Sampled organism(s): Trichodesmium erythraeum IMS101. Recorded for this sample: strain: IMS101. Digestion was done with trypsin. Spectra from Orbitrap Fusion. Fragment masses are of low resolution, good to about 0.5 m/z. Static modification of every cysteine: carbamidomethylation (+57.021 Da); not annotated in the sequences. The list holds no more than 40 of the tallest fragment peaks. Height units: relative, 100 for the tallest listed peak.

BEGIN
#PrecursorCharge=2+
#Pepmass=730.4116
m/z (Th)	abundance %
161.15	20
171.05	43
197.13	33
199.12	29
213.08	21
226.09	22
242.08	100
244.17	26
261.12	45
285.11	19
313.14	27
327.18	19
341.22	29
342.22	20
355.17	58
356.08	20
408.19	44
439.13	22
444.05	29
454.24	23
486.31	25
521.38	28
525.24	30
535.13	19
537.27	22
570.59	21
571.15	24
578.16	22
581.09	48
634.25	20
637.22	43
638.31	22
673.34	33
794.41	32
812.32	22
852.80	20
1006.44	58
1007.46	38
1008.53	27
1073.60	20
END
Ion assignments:
242.08	b3
327.18	a4
355.17	b4
356.08	b4 iso1
454.24	b5
525.24	y5
638.31	y6
794.41	y8
1006.44	y10
1007.46	y10 iso1
Best match: AAVIVPDGVLFGSSK
Probability: 90%
Could also be: nothing close
Formula: C67H110N16O20 | Calculated monoisotopic mass: 1458.8082 Da | Precursor mass error: +0.3 ppm | Bond coverage: 6 of 14 | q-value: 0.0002 | From protein: site-specific DNA-methyltransferase (adenine-specific) (Tery_2418, Q112D9) | Observed mass: 1458.809 Da